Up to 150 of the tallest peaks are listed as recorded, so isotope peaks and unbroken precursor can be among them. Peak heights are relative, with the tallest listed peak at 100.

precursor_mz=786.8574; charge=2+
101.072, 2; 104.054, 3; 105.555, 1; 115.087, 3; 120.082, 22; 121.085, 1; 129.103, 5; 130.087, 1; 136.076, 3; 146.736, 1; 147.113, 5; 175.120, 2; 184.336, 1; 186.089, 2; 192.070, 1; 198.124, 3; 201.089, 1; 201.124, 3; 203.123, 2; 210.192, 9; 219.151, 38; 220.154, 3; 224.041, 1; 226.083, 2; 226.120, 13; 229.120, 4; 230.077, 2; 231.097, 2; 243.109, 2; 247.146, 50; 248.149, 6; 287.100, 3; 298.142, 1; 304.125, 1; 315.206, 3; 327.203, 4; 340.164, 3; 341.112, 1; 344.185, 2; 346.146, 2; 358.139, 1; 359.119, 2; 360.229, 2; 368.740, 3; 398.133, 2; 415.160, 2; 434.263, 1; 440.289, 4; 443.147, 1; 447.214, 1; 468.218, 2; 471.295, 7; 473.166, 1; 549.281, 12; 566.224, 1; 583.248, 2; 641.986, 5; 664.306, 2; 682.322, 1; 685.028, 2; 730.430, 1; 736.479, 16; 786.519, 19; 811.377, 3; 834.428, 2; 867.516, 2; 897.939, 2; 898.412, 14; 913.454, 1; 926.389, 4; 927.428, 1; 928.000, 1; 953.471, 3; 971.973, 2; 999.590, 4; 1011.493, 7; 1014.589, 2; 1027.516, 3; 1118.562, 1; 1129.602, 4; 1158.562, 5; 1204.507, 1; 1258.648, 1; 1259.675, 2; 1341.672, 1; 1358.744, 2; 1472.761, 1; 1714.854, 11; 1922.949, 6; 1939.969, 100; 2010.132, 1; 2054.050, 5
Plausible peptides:
* DNGQFISFDPNYR	99%
Mods: none
Formula: C70H97N19O23
Calculated monoisotopic mass: 1571.7005 Da
Mass error: -0.1 ppm
Share of listed intensity explained: 16%
Bond coverage: 9 of 12
Organism: Bacillus subtilis
Precursor neutral mass: 1571.700 Da
Assignments:
m/z 101.072: Q immonium
m/z 120.082: F immonium
m/z 121.085: F immonium isotope
m/z 136.076: Y immonium
m/z 175.120: y1
m/z 230.077: b2
m/z 287.100: b3
m/z 398.133: b4-NH3
m/z 415.160: b4
m/z 549.281: y4
m/z 664.306: y5
m/z 811.377: y6
m/z 898.412: y7
m/z 1011.493: y8
m/z 1158.562: y9

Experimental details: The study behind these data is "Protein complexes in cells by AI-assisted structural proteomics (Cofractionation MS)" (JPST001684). In terms of species, the sample is from Bacillus subtilis subsp. subtilis str. 168. Experimental condition: strain: 168. The proteins were cleaved with trypsin. The instrument was Q Exactive.